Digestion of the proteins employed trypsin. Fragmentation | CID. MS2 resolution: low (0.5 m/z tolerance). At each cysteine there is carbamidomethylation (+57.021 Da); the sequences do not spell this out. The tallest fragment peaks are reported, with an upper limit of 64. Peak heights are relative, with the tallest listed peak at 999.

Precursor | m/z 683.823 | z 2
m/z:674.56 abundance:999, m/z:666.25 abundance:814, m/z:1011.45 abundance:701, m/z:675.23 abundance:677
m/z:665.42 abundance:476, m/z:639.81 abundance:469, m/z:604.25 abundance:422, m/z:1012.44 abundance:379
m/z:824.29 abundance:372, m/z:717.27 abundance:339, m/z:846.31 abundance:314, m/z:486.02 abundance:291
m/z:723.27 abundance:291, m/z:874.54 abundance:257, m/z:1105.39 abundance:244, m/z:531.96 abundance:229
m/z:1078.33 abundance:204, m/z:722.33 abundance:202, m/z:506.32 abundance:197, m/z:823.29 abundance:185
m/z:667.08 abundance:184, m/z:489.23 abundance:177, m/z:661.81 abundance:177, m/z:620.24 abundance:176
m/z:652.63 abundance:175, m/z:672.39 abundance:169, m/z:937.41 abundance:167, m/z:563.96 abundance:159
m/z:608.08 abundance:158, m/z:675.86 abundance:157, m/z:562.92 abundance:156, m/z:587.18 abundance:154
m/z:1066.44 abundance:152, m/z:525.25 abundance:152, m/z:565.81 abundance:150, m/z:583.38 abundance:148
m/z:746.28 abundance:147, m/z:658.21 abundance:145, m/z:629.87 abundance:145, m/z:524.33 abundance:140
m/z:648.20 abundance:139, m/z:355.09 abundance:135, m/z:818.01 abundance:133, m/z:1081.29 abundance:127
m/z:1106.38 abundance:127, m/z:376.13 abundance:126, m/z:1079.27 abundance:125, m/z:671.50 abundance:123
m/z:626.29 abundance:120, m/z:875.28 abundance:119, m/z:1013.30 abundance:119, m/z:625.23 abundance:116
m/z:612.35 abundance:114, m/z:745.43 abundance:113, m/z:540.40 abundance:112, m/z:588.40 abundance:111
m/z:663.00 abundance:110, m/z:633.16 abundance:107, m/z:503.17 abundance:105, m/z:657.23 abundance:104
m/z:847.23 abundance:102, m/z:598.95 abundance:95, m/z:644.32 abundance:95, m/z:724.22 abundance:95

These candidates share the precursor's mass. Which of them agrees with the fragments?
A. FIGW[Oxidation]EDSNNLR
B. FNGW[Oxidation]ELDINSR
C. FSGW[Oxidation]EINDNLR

Candidate B, FNGW[Oxidation]ELDINSR. Totals of matched b and y ions: 4 for A, 7 for B and 1 for C.

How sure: very likely, 85%
Peaks accounted for: 376.13 y3, 489.23 y4, 503.17 b4-H2O, 587.18 y5-NH3, 604.25 y5, 633.16 b5-NH3, 674.56 precursor-H2O++, 717.27 y6, 846.31 y7, 847.23 y7 M+1, 1105.39 y9 or b9